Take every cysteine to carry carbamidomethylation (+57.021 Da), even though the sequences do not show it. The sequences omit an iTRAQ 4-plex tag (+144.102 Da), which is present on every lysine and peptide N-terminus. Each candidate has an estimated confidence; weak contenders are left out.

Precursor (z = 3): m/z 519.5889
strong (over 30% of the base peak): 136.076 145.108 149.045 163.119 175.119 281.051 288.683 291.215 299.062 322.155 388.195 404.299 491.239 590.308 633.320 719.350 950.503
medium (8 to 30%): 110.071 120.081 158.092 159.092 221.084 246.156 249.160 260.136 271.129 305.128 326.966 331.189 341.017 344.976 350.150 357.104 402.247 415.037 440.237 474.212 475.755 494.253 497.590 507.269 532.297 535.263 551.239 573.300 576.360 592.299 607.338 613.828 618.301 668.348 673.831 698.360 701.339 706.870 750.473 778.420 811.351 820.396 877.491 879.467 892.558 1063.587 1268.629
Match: DQFTTTEVNMAR
P(correct): 0.99
Modified residues: only the fixed ones
Molecular formula: C62[13C]3H105N18[15N]O23S
Theoretical neutral mass: 1555.7422 Da
Mass error: +1.7 ppm
Matched intensity: 29%
Bond coverage: 9 of 11
From protein: Prefoldin subunit 3 (Vbp1, P61759)
Position in protein: 166-177
Order taken from the database: N9-M10
Interpreted peaks:
120.081,F immonium
145.108,whole tag
158.092,y1-NH3
175.119,y1
246.156,y2
260.136,b1
388.195,b2
474.212,y4-NH3
491.239,y4
507.269,a3
535.263,b3
590.308,y5
618.301,b4-H2O
701.339,y6-H2O
719.350,y6
820.396,y7

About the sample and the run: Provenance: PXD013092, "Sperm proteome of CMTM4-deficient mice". The sample is from Mus musculus. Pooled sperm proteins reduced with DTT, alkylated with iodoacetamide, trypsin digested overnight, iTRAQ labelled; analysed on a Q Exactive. Sample details: material: sperm; itraq mix: Cmtm4 knockout and wild type. The protein sample was treated with trypsin for digestion. The peptides were measured on Q Exactive.